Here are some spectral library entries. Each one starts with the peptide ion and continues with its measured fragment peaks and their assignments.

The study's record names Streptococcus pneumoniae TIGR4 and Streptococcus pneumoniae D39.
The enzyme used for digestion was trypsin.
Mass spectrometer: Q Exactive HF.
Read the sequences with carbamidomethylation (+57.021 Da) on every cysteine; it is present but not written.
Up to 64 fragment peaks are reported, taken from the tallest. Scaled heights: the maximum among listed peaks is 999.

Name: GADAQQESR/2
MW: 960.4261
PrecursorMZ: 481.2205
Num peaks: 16
101.072 994 a2+
129.066 999 b2+
159.076 303 internal AD-CO
175.119 325 y1+
185.211 188
187.071 179 internal AD
221.380 235
244.093 551 b3+
262.151 581 y2+
315.135 201 b4+
391.201 223 y3+
397.840 175
519.255 686 y4+
630.272 191 y5-NH3+
647.318 240 y5+
718.313 207
P(correct): 99%

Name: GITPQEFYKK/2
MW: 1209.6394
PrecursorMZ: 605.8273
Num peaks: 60
84.081 129 imm K-NH3
86.097 465 imm L/I
101.071 46 imm Q
110.071 176
112.087 70
114.365 47
115.086 60
129.101 300 y1-H2O+
130.086 78 y1-NH3+
136.076 103 imm Y
143.118 606 a2+
147.113 177 y1+
152.035 45
158.092 205
171.112 503 b2+
175.119 840
181.099 49
185.164 47
201.122 155
202.118 74
203.101 92
221.541 119
226.118 152
231.097 703
239.113 66
245.123 418
262.148 82
272.158 102 b3+
275.210 105 y2+
276.166 353
292.163 70
340.193 89
343.160 63
344.182 267
355.162 145 internal PQE
358.211 596
375.234 999
377.214 142
413.205 113 y6-NH3++
428.224 63
431.213 108
435.726 51
438.275 75 y3+
452.738 54
470.244 238 y7++
502.231 111 internal PQEF
528.196 68
561.297 784
570.289 126
571.280 79
585.346 75 y4+
587.313 471
588.303 390
589.274 61
714.383 137 y5+
782.406 51
825.457 68
939.483 215 y7+
973.405 70
996.517 56
P(correct): 99%